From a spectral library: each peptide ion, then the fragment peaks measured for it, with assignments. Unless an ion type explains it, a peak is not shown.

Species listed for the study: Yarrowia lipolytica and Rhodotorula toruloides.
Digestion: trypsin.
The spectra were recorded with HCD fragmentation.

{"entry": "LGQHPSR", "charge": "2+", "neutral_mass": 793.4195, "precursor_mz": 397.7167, "MZ": [110.070,143.117,171.112,175.118,248.634,282.145,299.173,303.659,304.151,323.145,332.661,341.176,359.204,389.202,496.265,533.293,624.323,681.345], "intensity": [321,66,118,189,257,84,60,104,195,66,70,418,1000,86,484,618,109,297], "annotation": ["immonium H","a2","b2","y1","y4++","b3-NH3","b3","y5-H2O++","y5-NH3++","internal GQH","y6-NH3++","y6++","y3","precursor-NH3++","y4","b5","y5","y6"]}
Confidence: almost certain

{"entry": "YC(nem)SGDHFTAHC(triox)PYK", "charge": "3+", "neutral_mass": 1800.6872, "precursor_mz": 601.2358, "MZ": [110.071,129.102,130.086,136.075,147.112,233.128,261.123,310.176,364.132,392.127,407.229,558.222,622.743,662.274,695.281,696.783,705.790,766.317,810.813,819.818,867.364,1107.417], "intensity": [112,93,182,1000,350,169,85,162,369,138,820,256,118,73,74,92,607,83,82,545,134,60], "annotation": ["immonium H","y1-H2O","y1-NH3","immonium Y","y1","internal PY-CO","internal PY","y2","a2","b2","y3","y4","b10++","y11++","y5","y12-H2O++","y12++","y6","y13-H2O++","y13++","y7","b9"]}
Confidence: highly likely

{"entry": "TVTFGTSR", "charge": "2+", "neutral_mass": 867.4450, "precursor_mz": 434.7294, "MZ": [120.080,173.127,175.118,201.122,221.127,249.122,284.159,302.171,420.220,425.724,567.289,650.326,651.303,668.336], "intensity": [34,870,51,225,84,27,29,31,214,67,191,34,23,1000], "annotation": ["immonium F","a2","y1","b2","internal TF-CO","internal TF","b3-H2O","b3","y4","precursor-H2O++","y5","y6-H2O","y6-NH3","y6"]}
Confidence: highly likely